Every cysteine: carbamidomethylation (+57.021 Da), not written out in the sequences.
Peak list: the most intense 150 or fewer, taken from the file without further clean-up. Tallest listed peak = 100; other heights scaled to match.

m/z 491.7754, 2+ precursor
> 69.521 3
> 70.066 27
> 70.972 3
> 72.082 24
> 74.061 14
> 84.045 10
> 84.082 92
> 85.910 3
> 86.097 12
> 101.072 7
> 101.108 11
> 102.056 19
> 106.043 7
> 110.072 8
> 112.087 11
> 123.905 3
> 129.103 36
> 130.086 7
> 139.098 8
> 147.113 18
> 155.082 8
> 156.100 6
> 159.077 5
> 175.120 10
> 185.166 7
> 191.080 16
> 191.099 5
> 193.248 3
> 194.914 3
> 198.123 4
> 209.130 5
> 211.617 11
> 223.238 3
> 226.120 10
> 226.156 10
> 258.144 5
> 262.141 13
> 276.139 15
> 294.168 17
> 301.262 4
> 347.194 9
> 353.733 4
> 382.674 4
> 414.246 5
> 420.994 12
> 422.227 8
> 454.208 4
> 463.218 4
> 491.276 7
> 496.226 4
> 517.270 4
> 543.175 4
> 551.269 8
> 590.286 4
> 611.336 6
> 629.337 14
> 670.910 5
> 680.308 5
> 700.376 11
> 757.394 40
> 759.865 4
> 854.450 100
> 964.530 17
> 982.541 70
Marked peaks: 175.120 y1, 414.246 y4, 629.337 y7, 700.376 y8, 757.394 y9, 854.450 y10, 226.156 b2, 209.130 b2-NH3, 101.108 a1, 982.541 p, 226.120 PGA internal, 70.066 P immonium, 84.082 K-NH3 immonium, 112.087 R-NH3 immonium
Sequence: KPGASGAPAAR
Confidence: 99%
Not ruled out: n/a
PTMs: none | Elemental formula: C41H71N15O13 | Theoretical neutral mass: 981.5356 Da | Precursor error: +0.7 ppm | Intensity explained: 50% | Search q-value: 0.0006 | Organism: Streptomyces rimosus | Order taken from the database: S5-A7, P8-A10

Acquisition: The sample is from Streptomyces rimosus subsp. rimosus. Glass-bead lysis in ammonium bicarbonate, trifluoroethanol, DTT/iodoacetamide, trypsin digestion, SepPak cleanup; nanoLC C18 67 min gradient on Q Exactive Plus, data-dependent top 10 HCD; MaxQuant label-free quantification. Sample details: material: cells. Enzyme used for proteolysis: trypsin. The peak lists were processed by MaxQuant, which moves fragments of known charge to their 1+ m/z.